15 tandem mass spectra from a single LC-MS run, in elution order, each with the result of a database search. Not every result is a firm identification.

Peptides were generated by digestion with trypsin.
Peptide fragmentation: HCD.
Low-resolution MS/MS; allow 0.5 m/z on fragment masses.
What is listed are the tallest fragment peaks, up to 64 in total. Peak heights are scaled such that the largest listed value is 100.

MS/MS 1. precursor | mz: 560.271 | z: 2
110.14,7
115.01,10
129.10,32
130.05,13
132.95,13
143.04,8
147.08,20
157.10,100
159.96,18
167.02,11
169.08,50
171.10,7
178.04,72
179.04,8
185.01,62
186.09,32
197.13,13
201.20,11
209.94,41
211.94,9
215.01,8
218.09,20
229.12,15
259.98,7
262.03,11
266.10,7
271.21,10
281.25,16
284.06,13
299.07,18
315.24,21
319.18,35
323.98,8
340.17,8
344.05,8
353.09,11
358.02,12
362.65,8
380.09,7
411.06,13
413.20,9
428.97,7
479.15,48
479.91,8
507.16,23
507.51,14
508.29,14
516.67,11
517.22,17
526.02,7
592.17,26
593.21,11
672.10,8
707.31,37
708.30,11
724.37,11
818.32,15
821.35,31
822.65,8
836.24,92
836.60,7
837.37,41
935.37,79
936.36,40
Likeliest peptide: SPVEDIC[+57.0215]TAK, 99%
Matched intensity: 50%; Bonds covered: 9 of 9
Labelled peaks: 157.10 -> a2 | 836.24 -> y7 | 935.37 -> y8 | 185.01 -> b2 | 479.15 -> y4 | 936.36 -> y8 isotope | 707.31 -> y6 | 319.18 -> y3 | 129.10 -> y1-H2O | 592.17 -> y5 | 147.08 -> y1 | 218.09 -> y2 | 818.32 -> y7-H2O | 284.06 -> b3 | 516.67 -> y9++ | 167.02 -> b2-H2O | 708.30 -> y6 isotope | 593.21 -> y5 isotope | 413.20 -> b4 | 266.10 -> b3-H2O

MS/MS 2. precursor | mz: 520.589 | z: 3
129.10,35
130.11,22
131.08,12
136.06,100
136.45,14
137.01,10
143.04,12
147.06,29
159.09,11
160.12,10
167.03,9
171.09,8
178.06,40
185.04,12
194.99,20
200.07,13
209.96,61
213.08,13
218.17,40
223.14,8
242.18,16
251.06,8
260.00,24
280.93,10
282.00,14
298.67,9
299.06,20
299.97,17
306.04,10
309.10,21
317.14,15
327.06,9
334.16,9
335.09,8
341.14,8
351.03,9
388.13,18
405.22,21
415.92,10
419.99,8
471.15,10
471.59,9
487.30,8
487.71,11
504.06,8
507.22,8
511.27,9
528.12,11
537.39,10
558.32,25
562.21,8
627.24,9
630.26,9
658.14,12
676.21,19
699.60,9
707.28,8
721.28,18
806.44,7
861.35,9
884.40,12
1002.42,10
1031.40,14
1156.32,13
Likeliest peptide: DNPQ[-17.0265]THYYAVAVAK, 50%; or DN[-17.0265]PQTHYYAVAVAK, 25%
Labelled peaks under the best match: 136.06 -> imm Y | 218.17 -> y2 | 129.10 -> y1-H2O | 147.06 -> y1 | 558.32 -> y6 | 309.10 -> b3-H2O | 299.06 -> a3 | 676.21 -> b6 | 388.13 -> y4 | 721.28 -> y7 | 317.14 -> y3 | 200.07 -> y2-H2O | 658.14 -> b6-H2O | 884.40 -> y8 | 159.09 -> y3++ | 528.12 -> b9-H2O++ | 537.39 -> b9++ | 1002.42 -> b8 | 511.27 -> y9++ | 327.06 -> b3 | 707.28 -> b13++ | 487.30 -> y5 | 341.14 -> y9+++ | 562.21 -> y10++

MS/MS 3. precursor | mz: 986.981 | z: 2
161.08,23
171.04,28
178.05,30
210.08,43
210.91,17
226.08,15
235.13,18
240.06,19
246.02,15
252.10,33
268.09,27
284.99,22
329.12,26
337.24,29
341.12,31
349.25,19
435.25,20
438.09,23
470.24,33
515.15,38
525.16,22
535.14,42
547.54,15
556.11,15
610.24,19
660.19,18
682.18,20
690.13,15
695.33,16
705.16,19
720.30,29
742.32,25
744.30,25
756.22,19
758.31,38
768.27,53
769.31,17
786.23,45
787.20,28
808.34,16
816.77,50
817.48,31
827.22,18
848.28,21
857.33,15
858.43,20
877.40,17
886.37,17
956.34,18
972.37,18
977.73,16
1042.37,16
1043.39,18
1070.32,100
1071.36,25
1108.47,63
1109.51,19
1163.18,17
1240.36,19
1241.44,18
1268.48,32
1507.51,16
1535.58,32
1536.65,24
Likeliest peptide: Q[-17.0265]QTPPGLC[+57.0215]PLAGNSVHADK, 20%; or QQ[-17.0265]TPPGLC[+57.0215]PLAGNSVHADK, 20%
Labelled peaks under the best match: 1108.47 -> y11 | 768.27 -> y15++ | 816.77 -> y16++ | 535.14 -> b5 | 470.24 -> y4 | 1268.48 -> y12 | 1535.58 -> y15 | 341.12 -> b3 | 720.30 -> y14++ | 1536.65 -> y15 isotope | 438.09 -> b4 | 848.28 -> b8-NH3 | 240.06 -> b2 | 705.16 -> b7 | 1109.51 -> y11 isotope | 827.22 -> y8 | 977.73 -> precursor-H2O++

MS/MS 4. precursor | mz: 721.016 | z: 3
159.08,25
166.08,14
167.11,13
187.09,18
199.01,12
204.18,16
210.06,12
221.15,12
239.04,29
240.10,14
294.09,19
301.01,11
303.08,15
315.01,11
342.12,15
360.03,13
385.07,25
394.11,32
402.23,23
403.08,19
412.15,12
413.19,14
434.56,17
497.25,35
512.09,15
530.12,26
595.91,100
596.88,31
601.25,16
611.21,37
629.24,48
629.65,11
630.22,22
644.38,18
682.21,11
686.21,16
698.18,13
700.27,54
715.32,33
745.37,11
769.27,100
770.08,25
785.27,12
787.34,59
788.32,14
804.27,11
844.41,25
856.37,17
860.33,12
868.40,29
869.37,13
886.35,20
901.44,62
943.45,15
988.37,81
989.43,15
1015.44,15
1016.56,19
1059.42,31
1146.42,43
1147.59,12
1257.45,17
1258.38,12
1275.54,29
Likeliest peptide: HTFSGVASVESASGEAFH[+57.0215]VGK, 70%
Labelled peaks: 769.27 -> b8-H2O | 988.37 -> y9 | 901.44 -> y8 | 787.34 -> b8 | 700.27 -> b7 | 629.24 -> b6 | 1146.42 -> y11 | 611.21 -> b6-H2O | 497.25 -> y4 | 715.32 -> y6 | 394.11 -> b8++ | 1059.42 -> y10 | 1275.54 -> y12 | 868.40 -> b9-H2O | 239.04 -> b2 | 530.12 -> b5 | 844.41 -> y7 | 770.08 -> b8-H2O isotope | 886.35 -> b9 | 187.09 -> y2-NH3 | 644.38 -> y5 | 601.25 -> a6 | 204.18 -> y2 | 1015.44 -> b10 | 989.43 -> y9 isotope | 303.08 -> y3 | 788.32 -> b8 isotope | 869.37 -> b9-H2O isotope | 1147.59 -> y11 isotope | 315.01 -> b6++ | 682.21 -> b7-H2O

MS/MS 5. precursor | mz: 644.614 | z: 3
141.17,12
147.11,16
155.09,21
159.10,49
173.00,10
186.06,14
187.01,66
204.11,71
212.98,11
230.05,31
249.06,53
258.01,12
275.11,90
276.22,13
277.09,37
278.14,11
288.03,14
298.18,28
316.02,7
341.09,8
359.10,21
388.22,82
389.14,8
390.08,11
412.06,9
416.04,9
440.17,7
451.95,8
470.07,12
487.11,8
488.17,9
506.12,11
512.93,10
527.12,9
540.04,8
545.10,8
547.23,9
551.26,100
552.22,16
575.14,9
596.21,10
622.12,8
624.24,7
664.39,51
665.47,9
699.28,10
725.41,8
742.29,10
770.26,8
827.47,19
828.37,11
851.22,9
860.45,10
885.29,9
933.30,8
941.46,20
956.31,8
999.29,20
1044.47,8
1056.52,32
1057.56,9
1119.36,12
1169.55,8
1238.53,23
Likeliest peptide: NYDGDVQSDSVAQGYGSLG, 55%
Labelled peaks: 664.39 -> b6 | 547.23 -> b5-H2O | 665.47 -> b6 isotope | 440.17 -> b8++

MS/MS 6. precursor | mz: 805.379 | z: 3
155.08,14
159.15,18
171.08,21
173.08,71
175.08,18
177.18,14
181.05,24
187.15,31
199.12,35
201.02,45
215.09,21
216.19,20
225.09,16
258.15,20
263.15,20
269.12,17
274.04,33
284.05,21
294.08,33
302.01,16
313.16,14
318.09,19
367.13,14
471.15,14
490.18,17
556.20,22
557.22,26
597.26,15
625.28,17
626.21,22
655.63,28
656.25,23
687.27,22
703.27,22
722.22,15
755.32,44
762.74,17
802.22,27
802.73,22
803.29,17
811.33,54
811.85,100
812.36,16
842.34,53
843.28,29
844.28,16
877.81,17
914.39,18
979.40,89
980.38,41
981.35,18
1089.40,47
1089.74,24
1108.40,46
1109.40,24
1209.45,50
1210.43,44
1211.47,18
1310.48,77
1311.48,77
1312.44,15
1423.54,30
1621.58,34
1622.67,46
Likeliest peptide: AEGDTLGFPTLTTEHSGTYVC[+57.0215]R at M+2, 99%
Matched intensity: 58%; Bonds covered: 15 of 21
Labelled peaks: 811.85 -> y14++ | 979.40 -> y8 | 1311.48 -> y11 isotope | 1310.48 -> y11 | 173.08 -> a2 | 842.34 -> y7 | 1209.45 -> y10 | 1108.40 -> y9 | 201.02 -> b2 | 755.32 -> y6 | 1210.43 -> y10 isotope | 980.38 -> y8 isotope | 1621.58 -> y14 | 294.08 -> b6++ | 187.15 -> b4++ | 1423.54 -> y12 | 843.28 -> y7 isotope | 655.63 -> y11++ | 1109.40 -> y9 isotope | 703.27 -> y12-H2O++ | 626.21 -> b7-H2O | 258.15 -> b3 | 318.09 -> y2-NH3 | 175.08 -> y1 | 762.74 -> y13++ | 490.18 -> y8++ | 597.26 -> y4

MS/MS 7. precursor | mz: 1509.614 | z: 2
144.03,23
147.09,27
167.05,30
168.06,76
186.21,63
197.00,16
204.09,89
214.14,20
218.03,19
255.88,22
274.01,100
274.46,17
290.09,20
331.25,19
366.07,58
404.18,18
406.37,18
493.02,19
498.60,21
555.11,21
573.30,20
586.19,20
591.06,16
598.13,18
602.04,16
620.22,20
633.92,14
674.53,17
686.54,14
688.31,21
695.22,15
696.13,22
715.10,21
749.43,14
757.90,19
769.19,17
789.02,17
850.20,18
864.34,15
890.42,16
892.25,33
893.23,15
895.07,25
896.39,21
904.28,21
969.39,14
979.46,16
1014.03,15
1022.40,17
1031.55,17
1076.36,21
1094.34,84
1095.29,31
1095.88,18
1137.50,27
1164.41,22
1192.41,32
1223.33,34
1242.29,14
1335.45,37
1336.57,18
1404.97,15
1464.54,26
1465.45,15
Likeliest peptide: C[+39.9949]DRWSGFSDGAIEC[+57.0215]ETAENTEEC[+57.0215]IAK, 70%
Labelled peaks: 1094.34 -> b9 | 1335.45 -> b12 | 892.25 -> b7 | 1095.29 -> b9 isotope | 147.09 -> y1 | 1137.50 -> y20++ | 1464.54 -> b13 | 1164.41 -> y10 | 1076.36 -> b9-H2O or y9-NH3 | 688.31 -> b5 | 620.22 -> y5 | 218.03 -> y2 | 331.25 -> y3 | 850.20 -> y7 | 1336.57 -> b12 isotope | 893.23 -> b7 isotope | 864.34 -> a7 | 1465.45 -> b13 isotope | 749.43 -> y6

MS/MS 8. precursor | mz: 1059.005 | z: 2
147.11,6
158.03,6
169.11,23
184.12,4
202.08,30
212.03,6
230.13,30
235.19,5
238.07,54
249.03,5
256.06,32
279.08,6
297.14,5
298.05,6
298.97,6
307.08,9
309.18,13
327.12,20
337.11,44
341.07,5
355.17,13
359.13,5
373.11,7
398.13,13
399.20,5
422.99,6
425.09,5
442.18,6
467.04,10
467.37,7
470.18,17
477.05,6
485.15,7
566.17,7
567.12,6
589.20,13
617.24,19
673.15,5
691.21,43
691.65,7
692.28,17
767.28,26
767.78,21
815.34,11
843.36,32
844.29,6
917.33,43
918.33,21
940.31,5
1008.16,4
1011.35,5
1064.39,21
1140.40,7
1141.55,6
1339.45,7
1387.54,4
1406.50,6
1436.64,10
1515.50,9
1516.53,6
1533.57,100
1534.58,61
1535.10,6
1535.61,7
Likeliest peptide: [+57.0215]-TAPASVPPFQFPEPAESC[+57.0215]K, 65%
Labelled peaks: 1533.57 -> y13 | 1534.58 -> y13 isotope | 691.21 -> y6 | 917.33 -> y8 | 230.13 -> b2 | 202.08 -> a2 | 767.28 -> y13++ | 1064.39 -> y9 | 918.33 -> y8 isotope | 327.12 -> b3 | 309.18 -> b3-H2O | 398.13 -> b4 | 1436.64 -> y12 | 467.04 -> b5-H2O | 307.08 -> y2 | 566.17 -> b6-H2O | 1339.45 -> y11 | 485.15 -> b5 | 298.97 -> a3 | 147.11 -> y1 | 212.03 -> b2-H2O | 673.15 -> y6-H2O | 399.20 -> b4 isotope

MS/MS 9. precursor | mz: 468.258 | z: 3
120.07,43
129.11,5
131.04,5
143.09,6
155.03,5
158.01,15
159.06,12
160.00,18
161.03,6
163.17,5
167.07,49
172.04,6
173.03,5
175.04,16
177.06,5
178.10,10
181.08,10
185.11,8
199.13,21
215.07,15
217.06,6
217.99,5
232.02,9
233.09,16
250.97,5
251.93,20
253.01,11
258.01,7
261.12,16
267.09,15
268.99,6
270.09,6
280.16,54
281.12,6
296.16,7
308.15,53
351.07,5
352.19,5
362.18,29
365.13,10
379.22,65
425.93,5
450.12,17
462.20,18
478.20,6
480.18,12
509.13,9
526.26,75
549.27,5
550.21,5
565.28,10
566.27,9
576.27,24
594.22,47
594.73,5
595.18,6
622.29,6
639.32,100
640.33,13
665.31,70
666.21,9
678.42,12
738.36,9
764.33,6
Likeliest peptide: [+57.0215]-HIATNAVLFFGR, 40%; or H[+57.0215]IATNAVLFFGR, 35%
Labelled peaks under the best match: 639.32 -> y5 | 526.26 -> y4 | 665.31 -> b6 | 379.22 -> y3 or b3 | 280.16 -> a2 | 308.15 -> b2 | 167.07 -> a1 | 594.22 -> b5 | 120.07 -> imm F | 362.18 -> y3-NH3 or b3-NH3 | 576.27 -> b5-H2O | 175.04 -> y1 | 215.07 -> y2-NH3 | 640.33 -> y5 isotope | 480.18 -> b4 | 232.02 -> y2 | 738.36 -> y6 | 666.21 -> b6 isotope | 764.33 -> b7 | 622.29 -> y5-NH3

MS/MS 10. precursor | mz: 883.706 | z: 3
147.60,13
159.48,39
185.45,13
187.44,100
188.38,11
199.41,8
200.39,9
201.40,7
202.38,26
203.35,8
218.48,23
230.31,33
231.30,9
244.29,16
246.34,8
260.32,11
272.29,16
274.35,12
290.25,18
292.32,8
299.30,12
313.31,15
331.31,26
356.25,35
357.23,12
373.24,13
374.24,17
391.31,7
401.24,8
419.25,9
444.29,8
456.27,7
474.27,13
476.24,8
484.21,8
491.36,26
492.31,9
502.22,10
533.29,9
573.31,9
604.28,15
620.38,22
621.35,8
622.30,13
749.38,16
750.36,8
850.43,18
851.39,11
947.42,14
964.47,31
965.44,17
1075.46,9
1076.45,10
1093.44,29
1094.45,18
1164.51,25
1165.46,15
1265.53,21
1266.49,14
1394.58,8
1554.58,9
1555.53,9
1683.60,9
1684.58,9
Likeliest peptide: QEDC[+57.0215]C[+57.0215]GTVGTSWGFN[+0.9840]KC[+57.0215]QKC[+57.0215]PK at M+1, 25%; or Q[+0.9840]EDC[+57.0215]C[+57.0215]GTVGTSWGFNKC[+57.0215]QKC[+57.0215]PK at M+1, 5%
Labelled peaks under the best match: 187.44 -> b3++ | 159.48 -> imm W | 356.25 -> b3-NH3 | 230.31 -> a2 | 244.29 -> y2 | 373.24 -> b3 | 357.23 -> b3-NH3 isotope | 533.29 -> b4

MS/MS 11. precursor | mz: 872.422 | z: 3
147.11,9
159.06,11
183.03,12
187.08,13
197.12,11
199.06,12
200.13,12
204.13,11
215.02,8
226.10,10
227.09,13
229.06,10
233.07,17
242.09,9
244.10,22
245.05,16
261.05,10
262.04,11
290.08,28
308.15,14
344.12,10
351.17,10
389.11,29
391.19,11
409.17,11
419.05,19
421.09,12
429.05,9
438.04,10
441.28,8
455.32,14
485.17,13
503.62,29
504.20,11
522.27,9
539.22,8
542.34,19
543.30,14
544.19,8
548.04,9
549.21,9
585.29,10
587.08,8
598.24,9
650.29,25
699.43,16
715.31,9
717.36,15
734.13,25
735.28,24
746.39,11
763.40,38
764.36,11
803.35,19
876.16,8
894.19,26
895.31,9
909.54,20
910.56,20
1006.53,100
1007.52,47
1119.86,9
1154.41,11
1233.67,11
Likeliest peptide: C[+57.0215]EEEGEC[+57.0215]PYQVNLPPLTIQLPK at M+1, 98%
Matched intensity: 43%; Bonds covered: 14 of 21
Labelled peaks: 1006.53 -> y9 | 1007.52 -> y9 isotope | 290.08 -> b2 | 894.19 -> b7 | 734.13 -> b6 | 244.10 -> y2 | 909.54 -> y8 | 419.05 -> b3 | 699.43 -> y6 | 455.32 -> y8++ | 227.09 -> y2-NH3 | 485.17 -> y4 | 1154.41 -> b9 | 262.04 -> a2 | 1233.67 -> y11 | 226.10 -> y2-H2O | 548.04 -> b4 | 598.24 -> y5 | 147.11 -> y1 | 895.31 -> b7 isotope | 876.16 -> b7-H2O | 587.08 -> b5-H2O

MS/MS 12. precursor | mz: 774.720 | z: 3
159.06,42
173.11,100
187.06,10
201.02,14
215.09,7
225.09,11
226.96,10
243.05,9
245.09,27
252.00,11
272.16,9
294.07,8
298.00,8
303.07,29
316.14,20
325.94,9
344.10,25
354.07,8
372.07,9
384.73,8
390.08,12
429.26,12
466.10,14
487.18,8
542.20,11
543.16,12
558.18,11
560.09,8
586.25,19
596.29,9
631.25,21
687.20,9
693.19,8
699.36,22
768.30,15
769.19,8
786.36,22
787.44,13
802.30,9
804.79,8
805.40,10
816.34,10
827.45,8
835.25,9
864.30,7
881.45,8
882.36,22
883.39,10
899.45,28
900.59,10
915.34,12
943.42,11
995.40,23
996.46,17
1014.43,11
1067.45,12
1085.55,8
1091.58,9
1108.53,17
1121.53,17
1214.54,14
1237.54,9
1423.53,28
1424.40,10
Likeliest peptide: TVGGKEDVIWELLNHAQEHF, 99%
Matched intensity: 60%; Bonds covered: 12 of 19
Labelled peaks: 173.11 -> a2 | 159.06 -> imm W | 303.07 -> y2 | 899.45 -> b9 | 1423.53 -> y11 | 344.10 -> b7++ | 995.40 -> y8 | 882.36 -> y7 | 786.36 -> b8 | 631.25 -> y5 | 316.14 -> y5++ | 996.46 -> y8 isotope | 1108.53 -> y9 | 768.30 -> y6 | 201.02 -> b2 | 1214.54 -> b11 | 787.44 -> b8 isotope | 543.16 -> y4-NH3 or b10++ | 542.20 -> y4-H2O | 900.59 -> b9 isotope | 1424.40 -> y11 isotope | 883.39 -> y7 isotope | 1237.54 -> y10 | 687.20 -> b7 | 384.73 -> y6++ or b8-H2O++ | 560.09 -> y4 | 881.45 -> b9-H2O | 769.19 -> y6 isotope | 1085.55 -> b10 | 864.30 -> y7-H2O

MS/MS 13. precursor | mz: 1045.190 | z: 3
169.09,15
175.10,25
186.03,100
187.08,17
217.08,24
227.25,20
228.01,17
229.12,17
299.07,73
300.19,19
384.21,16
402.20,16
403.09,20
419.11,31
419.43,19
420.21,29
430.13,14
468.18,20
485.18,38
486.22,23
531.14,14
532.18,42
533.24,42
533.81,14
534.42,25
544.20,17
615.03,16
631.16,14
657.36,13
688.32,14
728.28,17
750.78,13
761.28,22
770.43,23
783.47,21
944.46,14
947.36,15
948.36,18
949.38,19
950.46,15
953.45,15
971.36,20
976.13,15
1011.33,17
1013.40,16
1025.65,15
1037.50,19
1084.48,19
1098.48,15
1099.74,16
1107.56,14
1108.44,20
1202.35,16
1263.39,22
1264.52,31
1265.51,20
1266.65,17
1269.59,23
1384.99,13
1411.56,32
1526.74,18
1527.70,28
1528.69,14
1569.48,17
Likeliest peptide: ANLLSPFGKNPELQVDFGTGTGQ[+0.9840]GGDIPFR, 80%
Labelled peaks: 186.03 -> b2 | 299.07 -> b3 | 532.18 -> y4 | 419.11 -> y3 | 175.10 -> y1 | 1269.59 -> y24++ | 761.28 -> y7 | 1263.39 -> y13 | 1037.50 -> y20-H2O++ | 384.21 -> a4 | 947.36 -> y9

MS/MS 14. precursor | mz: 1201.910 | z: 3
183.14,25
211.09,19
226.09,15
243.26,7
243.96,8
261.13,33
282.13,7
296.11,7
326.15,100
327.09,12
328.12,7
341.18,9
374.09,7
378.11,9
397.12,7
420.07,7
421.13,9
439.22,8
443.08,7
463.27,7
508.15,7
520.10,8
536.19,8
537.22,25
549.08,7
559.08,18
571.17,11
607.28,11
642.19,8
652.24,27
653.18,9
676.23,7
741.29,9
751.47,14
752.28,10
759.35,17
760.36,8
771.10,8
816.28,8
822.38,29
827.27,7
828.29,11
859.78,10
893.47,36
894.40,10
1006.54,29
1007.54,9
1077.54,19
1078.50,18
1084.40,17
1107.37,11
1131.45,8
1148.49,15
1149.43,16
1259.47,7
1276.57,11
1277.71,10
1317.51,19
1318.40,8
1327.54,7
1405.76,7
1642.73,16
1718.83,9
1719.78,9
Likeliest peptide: [+43.0058]-SIPLDPIAGYKEPAC[+57.0215]DDPDTEQAALAAVDYINK, 75%
Labelled peaks: 893.47 -> y8 | 261.13 -> y2 | 822.38 -> y7 | 1006.54 -> y9 | 652.24 -> y5 | 537.22 -> y4 | 1077.54 -> y10 | 1148.49 -> y11 | 226.09 -> b2-H2O | 751.47 -> y6 or a7 | 1276.57 -> y12 | 828.29 -> b15++ | 1277.71 -> y12 isotope | 859.78 -> y16++ | 894.40 -> y8 isotope | 653.18 -> y5 isotope | 341.18 -> b3 | 1007.54 -> y9 isotope | 1718.83 -> y16 | 1719.78 -> y16 isotope | 1131.45 -> y11-NH3 | 1405.76 -> y13 | 374.09 -> y3 | 1327.54 -> b12

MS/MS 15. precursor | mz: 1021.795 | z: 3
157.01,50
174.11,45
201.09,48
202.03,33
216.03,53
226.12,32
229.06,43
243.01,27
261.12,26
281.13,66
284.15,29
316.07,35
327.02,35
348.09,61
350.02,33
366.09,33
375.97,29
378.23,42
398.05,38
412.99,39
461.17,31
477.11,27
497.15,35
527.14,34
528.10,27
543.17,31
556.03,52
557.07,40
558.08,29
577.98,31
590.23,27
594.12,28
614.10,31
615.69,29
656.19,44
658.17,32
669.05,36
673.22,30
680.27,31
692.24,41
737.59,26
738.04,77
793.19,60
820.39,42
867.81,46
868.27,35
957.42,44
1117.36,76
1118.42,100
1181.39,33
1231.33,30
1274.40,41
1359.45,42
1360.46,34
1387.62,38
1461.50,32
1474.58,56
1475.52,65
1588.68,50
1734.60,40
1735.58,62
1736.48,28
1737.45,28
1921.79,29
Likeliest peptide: NSGD[-18.0106]GC[+57.0215]LESQLSVFLDEIC[+57.0215]HETELSNK, 65%; or NSGDGC[+57.0215]LES[-18.0106]QLSVFLDEIC[+57.0215]HETELSNK, 5%; or NSGDGC[+57.0215]LESQLS[-18.0106]VFLDEIC[+57.0215]HETELSNK, 5%
Labelled peaks under the best match: 1117.36 -> y9 | 1475.52 -> y26++ | 348.09 -> y3 | 1474.58 -> y12 | 556.03 -> b6-NH3 | 867.81 -> y14++ | 174.11 -> a2 | 656.19 -> b13-H2O++ | 957.42 -> y8 | 820.39 -> y7 | 1359.45 -> y11 | 1734.60 -> y14 | 412.99 -> b5 | 1360.46 -> y11 isotope | 461.17 -> y4 | 680.27 -> y11++ | 615.69 -> y10++ or b12++ | 243.01 -> y2-H2O | 590.23 -> y5 | 737.59 -> y12++ | 261.12 -> y2